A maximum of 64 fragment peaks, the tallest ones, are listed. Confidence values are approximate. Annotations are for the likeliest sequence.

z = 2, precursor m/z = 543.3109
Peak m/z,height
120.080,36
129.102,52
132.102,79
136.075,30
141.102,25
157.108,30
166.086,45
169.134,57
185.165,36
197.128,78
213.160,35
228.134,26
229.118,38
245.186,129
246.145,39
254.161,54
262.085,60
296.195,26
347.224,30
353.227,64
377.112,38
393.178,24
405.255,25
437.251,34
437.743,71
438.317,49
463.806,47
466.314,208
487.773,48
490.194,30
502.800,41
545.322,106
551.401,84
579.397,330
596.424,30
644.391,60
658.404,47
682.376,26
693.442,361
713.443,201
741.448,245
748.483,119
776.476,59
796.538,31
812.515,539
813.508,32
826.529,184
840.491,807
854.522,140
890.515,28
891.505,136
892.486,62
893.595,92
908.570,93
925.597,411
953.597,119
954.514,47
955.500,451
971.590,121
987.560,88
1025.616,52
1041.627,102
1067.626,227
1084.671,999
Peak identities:
| m/z | ion |
|---|---|
| 132.102 | y1+ |
| 246.145 | y2+ |
| 393.178 | y3+ |
| 254.161 | b2+ |
| 353.227 | b3+ |
| 466.314 | b4+ |
| 579.397 | b5+ |
| 693.442 | b6+ |
| 347.224 | b6++ |
| 954.514 | b8+ |
| 228.134 | y2-H2O+ |
| 229.118 | y2-NH3+ |
| 490.194 | y4-NH3+ |
| 776.476 | b7-CH4SO+ |
| 890.515 | b8-CH4SO+ |
| 438.317 | a4+ |
| 551.401 | a5+ |
Candidate peptides:
- RPVIINM(+15.99)NL [very strong, 99%]
Mods: oxidation on M7
Theoretical neutral mass: 1084.6063 Da
Matched intensity: 19%
Backbone bonds with an ion: 7 of 8
Observed mass: 1084.607 Da

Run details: This one is from Homo sapiens. Sample preparation did not include digestion with a protease. Data acquired on Q Exactive.